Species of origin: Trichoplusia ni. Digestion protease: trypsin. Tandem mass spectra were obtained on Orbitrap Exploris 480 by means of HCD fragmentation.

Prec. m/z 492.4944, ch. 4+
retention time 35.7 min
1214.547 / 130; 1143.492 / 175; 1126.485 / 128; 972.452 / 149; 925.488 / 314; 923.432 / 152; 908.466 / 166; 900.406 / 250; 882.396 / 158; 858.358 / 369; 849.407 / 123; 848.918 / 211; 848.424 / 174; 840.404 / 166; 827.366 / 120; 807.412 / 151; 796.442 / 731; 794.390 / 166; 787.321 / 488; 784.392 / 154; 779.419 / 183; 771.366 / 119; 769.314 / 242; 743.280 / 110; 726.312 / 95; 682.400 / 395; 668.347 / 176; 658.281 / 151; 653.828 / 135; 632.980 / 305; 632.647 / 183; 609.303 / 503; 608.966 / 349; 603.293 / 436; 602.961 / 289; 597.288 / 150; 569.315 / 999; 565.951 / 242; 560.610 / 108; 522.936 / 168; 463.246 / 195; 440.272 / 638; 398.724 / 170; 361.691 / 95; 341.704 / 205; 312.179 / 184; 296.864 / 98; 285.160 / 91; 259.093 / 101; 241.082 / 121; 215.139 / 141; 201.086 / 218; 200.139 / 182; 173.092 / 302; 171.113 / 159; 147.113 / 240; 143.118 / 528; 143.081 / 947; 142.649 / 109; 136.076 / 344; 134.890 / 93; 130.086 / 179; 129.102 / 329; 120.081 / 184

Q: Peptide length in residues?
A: The peptide is 16 residues long.

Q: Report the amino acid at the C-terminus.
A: Lysine, symbol K.

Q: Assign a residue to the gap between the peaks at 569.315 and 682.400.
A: Subtraction gives 113.085, which matches the residue mass of leucine or isoleucine (L/I) (113.084).

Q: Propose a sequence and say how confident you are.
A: AAEEERENIENIEHRK (0.99)

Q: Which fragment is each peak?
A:
- 129.102: y1-H2O
- 130.086: y1-NH3
- 143.081: b2
- 147.113: y1
- 173.092: int. AE-CO
- 201.086: int. AE
- 241.082: int. EE-H2O
- 259.093: int. EE
- 285.160: y4²⁺
- 341.704: y5²⁺
- 398.724: y6²⁺
- 440.272: y3
- 463.246: y7²⁺
- 522.936: y12³⁺
- 565.951: y13³⁺
- 569.315: y4
- 608.966: y14³⁺
- 609.303: y14³⁺ iso1
- 632.647: y15³⁺
- 632.980: y15³⁺ iso1
- 682.400: y5
- 779.419: y6-NH3
- 796.442: y6
- 848.424: y13²⁺
- 908.466: y7-NH3
- 925.488: y7

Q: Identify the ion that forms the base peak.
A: The ion y4 accounts for m/z 569.315: the last 4 residues (EHRK), charge 1+.

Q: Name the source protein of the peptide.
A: Protein AF-9-like (LOC113503369, A0A7E5WK37), residues 625 to 640.

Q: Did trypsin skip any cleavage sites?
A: Yes: after R6 and R15 (2 in all).

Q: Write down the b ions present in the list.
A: b2.